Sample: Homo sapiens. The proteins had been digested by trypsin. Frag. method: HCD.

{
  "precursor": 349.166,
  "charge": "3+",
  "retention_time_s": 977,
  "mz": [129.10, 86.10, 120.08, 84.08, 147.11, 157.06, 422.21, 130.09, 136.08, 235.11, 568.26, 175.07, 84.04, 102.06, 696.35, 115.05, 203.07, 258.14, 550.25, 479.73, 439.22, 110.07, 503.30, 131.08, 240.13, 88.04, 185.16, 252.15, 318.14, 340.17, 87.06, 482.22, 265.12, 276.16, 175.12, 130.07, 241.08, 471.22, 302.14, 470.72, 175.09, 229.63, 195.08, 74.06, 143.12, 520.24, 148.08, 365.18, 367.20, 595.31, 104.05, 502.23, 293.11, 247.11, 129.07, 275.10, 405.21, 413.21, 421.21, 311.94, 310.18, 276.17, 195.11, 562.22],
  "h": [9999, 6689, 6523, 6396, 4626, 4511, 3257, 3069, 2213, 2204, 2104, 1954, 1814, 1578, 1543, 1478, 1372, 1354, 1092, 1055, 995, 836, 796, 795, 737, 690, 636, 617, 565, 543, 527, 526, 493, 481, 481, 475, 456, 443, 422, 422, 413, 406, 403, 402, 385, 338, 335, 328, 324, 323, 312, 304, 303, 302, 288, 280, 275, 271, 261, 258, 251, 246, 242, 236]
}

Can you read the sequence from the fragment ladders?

Precursor (3+) at m/z 349.166: neutral mass 1044.476 Da.

y series read C-terminus first; origin at water plus a proton (19.018):
y1 147.11: +128.09 = K
y2 276.16: +129.05 = E
y3 439.22: +163.06 = Y
y4 568.26: +129.04 = E
y5 696.35: +128.09 = K
Delta (MH+ - last y): 349.13 = a gap that could be W + Y

These steps get as far as <gap 349.13>KEYEK, leaving the gaps open.

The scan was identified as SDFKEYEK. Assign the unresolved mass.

349.13: SDF, 349.127 by calculation
Calculated mass 1044.476 Da; observed 1044.476 Da.

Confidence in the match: 0.99
Ion assignments: 74.06 -> y1++, 84.04 -> E-H2O immonium, 84.08 -> K-NH3 immonium, 88.04 -> D immonium, 102.06 -> E immonium, 120.08 -> F immonium, 129.10 -> y1-H2O, 130.09 -> y1-NH3, 136.08 -> Y immonium, 147.11 -> y1, 175.07 -> a2, 203.07 -> b2, 258.14 -> y2-H2O, 265.12 -> int EY-CO, 275.10 -> int EY-H2O, 276.16 -> y2, 293.11 -> int EY, 340.17 -> y5-NH3++, 405.21 -> int FKE, 413.21 -> y6-H2O++, 421.21 -> y3-H2O, 422.21 -> y6++, 439.22 -> y3, 470.72 -> y7-H2O++, 471.22 -> y7-H2O++ isotope, 479.73 -> y7++, 520.24 -> int DFKE, 550.25 -> y4-H2O, 568.26 -> y4, 696.35 -> y5